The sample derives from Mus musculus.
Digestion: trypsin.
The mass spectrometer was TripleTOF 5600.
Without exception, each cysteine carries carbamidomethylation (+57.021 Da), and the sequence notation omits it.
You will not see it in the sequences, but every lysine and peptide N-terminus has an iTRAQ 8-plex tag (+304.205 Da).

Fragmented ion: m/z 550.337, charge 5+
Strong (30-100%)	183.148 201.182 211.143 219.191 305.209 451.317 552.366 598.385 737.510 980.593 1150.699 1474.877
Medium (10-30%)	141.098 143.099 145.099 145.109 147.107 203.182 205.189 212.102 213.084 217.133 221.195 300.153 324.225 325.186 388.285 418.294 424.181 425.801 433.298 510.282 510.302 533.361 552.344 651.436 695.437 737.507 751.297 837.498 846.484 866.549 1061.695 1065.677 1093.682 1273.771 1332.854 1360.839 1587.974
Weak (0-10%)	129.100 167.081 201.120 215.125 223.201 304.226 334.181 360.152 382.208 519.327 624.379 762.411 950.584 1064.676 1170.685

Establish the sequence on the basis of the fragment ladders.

A precursor at m/z 550.337 with charge 5+ means a neutral mass of 2746.649 Da.

Take water plus a proton (19.018) as the start and read the y series from the C-terminus:
y1 451.317: +432.299 = K(+304.21)
y2 552.366: +101.049 = T
y3 651.436: +99.070 = V
y? 837.498: +186.062 = possibly W, or A + D, or E + G (order not shown)
y? 950.584: +113.086 = L/I
Difference between MH+ and the last y ion: 1797.07 = an unread stretch

Beginning at a proton (1.007), read the b ions from the N-terminus:
b1 737.510: +736.503 = K(+304.21) with the terminal +304.21
b2 866.549: +129.039 = E
b? 980.593: +114.044 = maybe N, or G + G
b? 1093.682: +113.089 = L/I
b? 1150.699: +57.017 = G
b? 1360.839: +210.140 = possibly L/I + P (order not shown)
b? 1474.877: +114.038 = N
b? 1587.974: +113.097 = L/I

Between the cleavages of b 1587.974 and y 950.584, by the precursor mass: 210.11 = an unread stretch

Sequence with mass gaps: KE[gap 114.044]LG[gap 210.140]NL[gap 210.11]L[gap 186.062]VTK. Mass does not tell L from I, so L stands for either.

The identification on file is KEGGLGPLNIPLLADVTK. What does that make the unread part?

GG weighs 114.043, for the gap of 114.044.
PL weighs 210.137, for the gap of 210.140.
PL weighs 210.137, for the gap of 210.11.
AD weighs 186.064, for the gap of 186.062.
Whole peptide: calculated 2746.672 Da, measured 2746.649.

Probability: 99%
Peaks accounted for:
ion	m/z
y1+ +K	451.32
y2+ +T	552.37
y3+ +V	651.44
y5+ +AD	837.50
y6+ +L	950.58
b1+ +K	737.51
b2+ +E	866.55
b4+ +GG	980.59
b5+ +L	1093.68
b6+ +G	1150.70
b7++ +P	624.38
b8+ +L	1360.84
b9+ +N	1474.88
b10+ +I	1587.97
int. LAD	300.15
int. IPL	324.23
int. PLN	325.19
int. GPLN	382.21